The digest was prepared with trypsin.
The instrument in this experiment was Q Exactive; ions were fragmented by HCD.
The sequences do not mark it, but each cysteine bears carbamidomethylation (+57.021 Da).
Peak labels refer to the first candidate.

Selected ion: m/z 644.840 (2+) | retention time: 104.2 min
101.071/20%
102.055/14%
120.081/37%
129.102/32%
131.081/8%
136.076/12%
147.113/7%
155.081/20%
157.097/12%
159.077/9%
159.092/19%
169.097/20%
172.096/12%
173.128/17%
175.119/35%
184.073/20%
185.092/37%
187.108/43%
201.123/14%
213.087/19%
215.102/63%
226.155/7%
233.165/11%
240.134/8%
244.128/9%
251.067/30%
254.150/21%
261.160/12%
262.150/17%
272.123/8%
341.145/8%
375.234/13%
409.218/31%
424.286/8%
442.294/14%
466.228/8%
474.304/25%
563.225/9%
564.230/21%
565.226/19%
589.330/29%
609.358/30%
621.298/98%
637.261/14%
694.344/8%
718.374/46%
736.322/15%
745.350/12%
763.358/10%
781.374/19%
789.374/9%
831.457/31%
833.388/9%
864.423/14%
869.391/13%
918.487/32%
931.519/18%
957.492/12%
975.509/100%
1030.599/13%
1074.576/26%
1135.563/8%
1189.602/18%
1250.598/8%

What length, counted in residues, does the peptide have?
Length: 12 residues.

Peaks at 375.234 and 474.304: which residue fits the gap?
The gap amounts to 99.070; the matching residue is valine (V) at residue mass 99.068.

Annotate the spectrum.
102.055 imm(E)
175.119 y1
187.108 a2
215.102 b2
244.128 int. VGS
262.150 y2
272.123 int. DVG
375.234 y3
474.304 y4
589.330 y5
718.374 y6
831.457 y7
918.487 y8
957.492 y9-H2O
975.509 y9
1074.576 y10
1189.602 y11

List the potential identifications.
1. VDVGSLEDVISR | 99%

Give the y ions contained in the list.
y1, y2, y3, y4, y5, y6, y7, y8, y9, y10 and y11.

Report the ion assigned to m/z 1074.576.
The ion y10 gives the peak at m/z 1074.576; it corresponds to the last 10 residues (VGSLEDVISR), charge 1+.

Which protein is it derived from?
Uncharacterized protein (D9Q98_004006, A0A9D4TQY8), residues 280 to 291.

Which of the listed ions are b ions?
b2.